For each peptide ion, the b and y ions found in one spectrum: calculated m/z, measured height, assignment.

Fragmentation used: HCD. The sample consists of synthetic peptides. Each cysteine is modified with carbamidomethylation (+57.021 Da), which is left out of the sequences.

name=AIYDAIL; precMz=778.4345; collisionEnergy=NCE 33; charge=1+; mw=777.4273
Mass         Intensity    label
185.128      0.600        b2
245.186      0.110        y2
316.223      0.010        y3
348.192      0.130        b3
463.219      0.830        b4
534.256      1.000        b5
647.340      0.080        b6

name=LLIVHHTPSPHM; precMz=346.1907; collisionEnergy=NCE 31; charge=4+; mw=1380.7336
Mass         Intensity    label
150.058      0.560        y1
227.175      0.550        b2
284.631      0.180        y5^2+
287.117      0.810        y2
384.170      1.000        y3
403.684      0.210        y7^2+
471.202      0.180        y4
472.214      0.420        y8^2+
521.748      0.180        y9^2+
568.255      0.540        y5
578.290      0.120        y10^2+
669.302      0.250        y6
806.361      0.280        y7

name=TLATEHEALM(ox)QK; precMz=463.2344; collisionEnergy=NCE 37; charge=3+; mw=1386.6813
Mass         Intensity    label
147.113      0.640        y1
215.139      0.730        b2
275.171      0.350        y2
286.176      0.090        b3
422.207      0.500        y3
427.206      0.030        b8^2+
436.718      1.000        y7^2+
501.240      0.090        y8^2+
535.291      0.280        y4
551.763      0.190        y9^2+
557.266      0.030        b10^2+
587.282      0.330        y10^2+
606.328      0.540        y5
735.371      0.600        y6
853.405      0.030        b8
872.429      0.260        y7
1001.472     0.080        y8
1102.520     0.020        y9

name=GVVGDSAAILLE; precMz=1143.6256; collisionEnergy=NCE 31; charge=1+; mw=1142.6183
Mass         Intensity    label
157.097      0.040        b2
256.166      0.220        b3
261.145      0.110        y2
313.187      0.060        b4
428.214      0.190        b5
515.246      0.530        b6
586.283      0.320        b7
657.320      1.000        b8
770.404      0.770        b9
883.488      0.270        b10

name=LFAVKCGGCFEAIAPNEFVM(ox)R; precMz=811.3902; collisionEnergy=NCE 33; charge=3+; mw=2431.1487
Mass         Intensity    label
175.119      0.188        y1
261.160      0.594        b2
322.154      0.062        y2
332.197      0.453        b3
421.223      0.094        y3
431.265      0.094        b4
454.718      0.406        y7^2+
490.237      0.109        y8^2+
497.236      0.047        b9^2+
568.291      0.125        y4
570.770      0.047        b10^2+
635.291      0.172        b11^2+
670.810      0.094        b12^2+
697.334      0.125        y5
719.391      0.047        b6
776.412      0.031        b7
811.397      0.375        b15^2+
833.434      0.062        b8
908.429      1.000        y7
979.467      0.469        y8
993.464      0.156        b9
1092.551     0.156        y9
1140.533     0.062        b10
1163.588     0.094        y10
1269.575     0.047        b11
1340.613     0.141        b12

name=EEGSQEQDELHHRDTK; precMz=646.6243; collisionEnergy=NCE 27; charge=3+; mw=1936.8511
Mass         Intensity    label
147.113      0.020        y1
248.160      0.230        y2
259.092      0.140        b2
316.114      0.010        b3
328.677      0.040        y5^2+
363.187      0.010        y3
397.207      0.060        y6^2+
453.749      0.060        y7^2+
518.270      0.110        y8^2+
519.289      0.040        y4
575.784      0.180        y9^2+
639.813      0.350        y10^2+
656.347      0.080        y5
704.334      0.850        y11^2+
768.363      0.340        y12^2+
793.406      0.050        y6
811.880      0.190        y13^2+
840.390      1.000        y14^2+
845.856      0.060        b14^2+
896.380      0.020        b15^2+
904.912      0.050        y15^2+
906.490      0.020        y7
1035.533     0.030        y8
1150.560     0.010        y9

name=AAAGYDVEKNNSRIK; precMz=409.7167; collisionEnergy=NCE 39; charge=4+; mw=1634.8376
Mass         Intensity    label
136.074      1.000        Y immonium
143.081      0.320        b2
147.113      0.070        y1
214.119      0.010        b3
260.197      0.030        y2
366.212      0.020        y6^2+
416.298      0.030        y3
430.259      0.140        y7^2+
494.780      0.090        y8^2+
503.330      0.090        y4
544.315      0.090        y9^2+
601.828      0.160        y10^2+
617.373      0.150        y5
683.360      0.020        y11^2+
711.870      0.050        y12^2+
731.416      0.400        y6
859.511      0.190        y7
988.553      0.160        y8
1087.622     0.030        y9
1202.649     0.030        y10